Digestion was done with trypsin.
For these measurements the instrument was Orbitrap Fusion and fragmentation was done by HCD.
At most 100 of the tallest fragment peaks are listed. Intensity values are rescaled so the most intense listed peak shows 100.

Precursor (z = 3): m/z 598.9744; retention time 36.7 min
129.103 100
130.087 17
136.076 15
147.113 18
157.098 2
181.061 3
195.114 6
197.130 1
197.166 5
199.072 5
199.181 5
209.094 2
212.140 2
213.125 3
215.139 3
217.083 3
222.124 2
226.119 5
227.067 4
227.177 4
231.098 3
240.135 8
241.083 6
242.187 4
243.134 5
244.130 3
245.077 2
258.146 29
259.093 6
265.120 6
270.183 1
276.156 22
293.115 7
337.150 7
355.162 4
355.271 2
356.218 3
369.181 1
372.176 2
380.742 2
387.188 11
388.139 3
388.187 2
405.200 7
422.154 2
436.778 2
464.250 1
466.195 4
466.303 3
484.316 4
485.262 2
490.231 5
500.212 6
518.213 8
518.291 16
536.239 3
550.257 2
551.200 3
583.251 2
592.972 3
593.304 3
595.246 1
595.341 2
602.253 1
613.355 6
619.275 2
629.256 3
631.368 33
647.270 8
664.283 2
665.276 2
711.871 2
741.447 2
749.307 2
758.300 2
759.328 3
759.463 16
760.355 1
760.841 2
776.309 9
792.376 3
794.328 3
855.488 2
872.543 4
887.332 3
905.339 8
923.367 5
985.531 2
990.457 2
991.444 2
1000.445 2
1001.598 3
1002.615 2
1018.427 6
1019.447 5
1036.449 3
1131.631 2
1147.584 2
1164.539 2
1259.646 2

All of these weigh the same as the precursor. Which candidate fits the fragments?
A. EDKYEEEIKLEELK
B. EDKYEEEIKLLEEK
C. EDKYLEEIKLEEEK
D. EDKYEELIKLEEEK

Answer: B, EDKYEEEIKLLEEK. Match counts for b and y ions: 15 for A, 17 for B, 6 for C and 9 for D.

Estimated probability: 99%
What each peak is: 129.103 is y1-H2O | 130.087 is y1-NH3 | 136.076 is imm Y | 147.113 is y1 | 199.181 is int(LL-CO) | 215.139 is int(EI-CO) | 217.083 is a2 | 227.067 is b2-H2O | 227.177 is int(LL) | 231.098 is int(EE-CO) | 241.083 is int(EE-H2O) | 242.187 is int(IK) | 243.134 is int(EI) | 244.130 is int(DK) | 245.077 is b2 | 258.146 is y2-H2O | 259.093 is int(EE) | 265.120 is int(YE-CO) | 276.156 is y2 | 293.115 is int(YE) | 355.162 is b3-H2O | 355.271 is int(IKL) | 356.218 is int(LLE) | 372.176 is int(EEI) | 387.188 is y3-H2O | 388.139 is int(EEE) | 405.200 is y3 | 436.778 is y7++ | 484.316 is int(EIKL) | 485.262 is int(LLEE) | 518.291 is y4 | 536.239 is b4 | 551.200 is int(YEEE) | 592.972 is parent-H2O+++ | 593.304 is parent-NH3+++ | 613.355 is y5-H2O | 631.368 is y5 | 647.270 is b5-H2O | 665.276 is b5 | 711.871 is y11++ | 741.447 is y6-H2O | 759.463 is y6 | 776.309 is b6-H2O | 794.328 is b6 | 872.543 is y7 | 923.367 is b7 | 1001.598 is y8 | 1018.427 is b8-H2O | 1036.449 is b8 | 1164.539 is b9